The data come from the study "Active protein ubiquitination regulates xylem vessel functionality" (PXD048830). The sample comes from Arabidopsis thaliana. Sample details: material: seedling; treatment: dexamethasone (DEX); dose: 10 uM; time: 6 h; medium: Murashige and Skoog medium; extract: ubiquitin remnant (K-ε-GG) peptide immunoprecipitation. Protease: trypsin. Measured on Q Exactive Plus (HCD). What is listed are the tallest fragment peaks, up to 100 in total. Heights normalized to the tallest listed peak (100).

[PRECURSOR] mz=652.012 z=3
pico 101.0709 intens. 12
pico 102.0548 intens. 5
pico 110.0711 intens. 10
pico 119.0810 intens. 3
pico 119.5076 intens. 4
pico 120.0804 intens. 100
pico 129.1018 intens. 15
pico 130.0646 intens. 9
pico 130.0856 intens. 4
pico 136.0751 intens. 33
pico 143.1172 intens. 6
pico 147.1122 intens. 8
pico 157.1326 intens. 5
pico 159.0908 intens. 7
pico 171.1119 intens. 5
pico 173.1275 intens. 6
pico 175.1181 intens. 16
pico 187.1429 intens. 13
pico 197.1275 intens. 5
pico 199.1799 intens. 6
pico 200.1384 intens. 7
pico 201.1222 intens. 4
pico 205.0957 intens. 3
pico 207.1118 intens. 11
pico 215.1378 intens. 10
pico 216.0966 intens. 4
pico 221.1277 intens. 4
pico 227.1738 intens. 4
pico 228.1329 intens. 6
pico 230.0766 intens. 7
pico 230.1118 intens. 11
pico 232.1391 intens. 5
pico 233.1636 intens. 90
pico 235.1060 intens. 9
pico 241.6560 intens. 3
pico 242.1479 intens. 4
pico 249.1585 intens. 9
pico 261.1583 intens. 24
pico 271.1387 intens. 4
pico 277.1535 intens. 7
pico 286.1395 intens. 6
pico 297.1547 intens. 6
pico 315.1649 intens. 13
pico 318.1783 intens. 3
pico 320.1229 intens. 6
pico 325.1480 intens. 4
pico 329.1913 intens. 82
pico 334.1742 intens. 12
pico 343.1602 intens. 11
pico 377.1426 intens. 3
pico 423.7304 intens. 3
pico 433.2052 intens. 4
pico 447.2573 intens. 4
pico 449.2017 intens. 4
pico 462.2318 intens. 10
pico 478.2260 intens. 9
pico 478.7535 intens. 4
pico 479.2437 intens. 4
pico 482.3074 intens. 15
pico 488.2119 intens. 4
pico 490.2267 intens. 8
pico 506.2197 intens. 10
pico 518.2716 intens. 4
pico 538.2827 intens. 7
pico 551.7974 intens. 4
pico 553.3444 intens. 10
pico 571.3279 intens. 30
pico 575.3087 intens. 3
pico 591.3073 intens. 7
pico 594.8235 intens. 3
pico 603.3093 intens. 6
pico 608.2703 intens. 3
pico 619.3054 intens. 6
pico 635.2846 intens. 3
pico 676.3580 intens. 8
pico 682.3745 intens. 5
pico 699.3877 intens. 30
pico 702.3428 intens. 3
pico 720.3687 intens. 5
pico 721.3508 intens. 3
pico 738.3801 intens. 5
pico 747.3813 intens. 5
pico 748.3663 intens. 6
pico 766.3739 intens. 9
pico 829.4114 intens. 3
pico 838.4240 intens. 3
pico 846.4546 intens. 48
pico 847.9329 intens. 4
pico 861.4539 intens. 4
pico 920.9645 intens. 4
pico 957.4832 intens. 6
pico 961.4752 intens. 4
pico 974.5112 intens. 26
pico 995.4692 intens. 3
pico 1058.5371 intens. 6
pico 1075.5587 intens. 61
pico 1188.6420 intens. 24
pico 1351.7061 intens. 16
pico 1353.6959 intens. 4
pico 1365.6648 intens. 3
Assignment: IFGDGLYITQFQK[GG]PGR (prob. 0.99)
PTMs: a diglycine remnant of ubiquitin on K13; Share of listed intensity explained: 74%; Precursor neutral mass: 1953.014 Da; Residues the ladder does not order: none
Peak identities: imm(Q) = 101.0709; imm(F) = 120.0804; imm(Y) = 136.0751; int GL-CO = 143.1172; int GL = 171.1119; y1 = 175.1181; int IT-CO = 187.1429; int IT-H2O = 197.1275; int FG = 205.0957; int IT = 215.1378; int GDG = 230.0766; int TQ = 230.1118; y2 = 232.1391; a2 = 233.1636; int LY-CO = 249.1585; b2 = 261.1583; int LY = 277.1535; int DGL = 286.1395; b3 = 318.1783; int FGD = 320.1229; y3 = 329.1913; int GLY = 334.1742; int GDGL = 343.1602; int FGDG = 377.1426; y6²⁺ = 423.7304; b4 = 433.2052; int GLYI = 447.2573; int DGLY = 449.2017; a5 = 462.2318; y7-NH3²⁺ = 479.2437; b5 = 490.2267; int FQK[GG] = 518.2716; y8²⁺ = 538.2827; y4 = 571.3279; y9²⁺ = 594.8235; b6 = 603.3093; y10²⁺ = 676.3580; y5 = 699.3877; a7 = 738.3801; b7-H2O = 748.3663; b7 = 766.3739; y14-H2O²⁺ = 838.4240; y6 = 846.4546; b8-H2O = 861.4539; y15²⁺ = 920.9645; y7-NH3 = 957.4832; y7 = 974.5112; y8-NH3 = 1058.5371; y8 = 1075.5587; y9 = 1188.6420; y10 = 1351.7061; b12-H2O = 1365.6648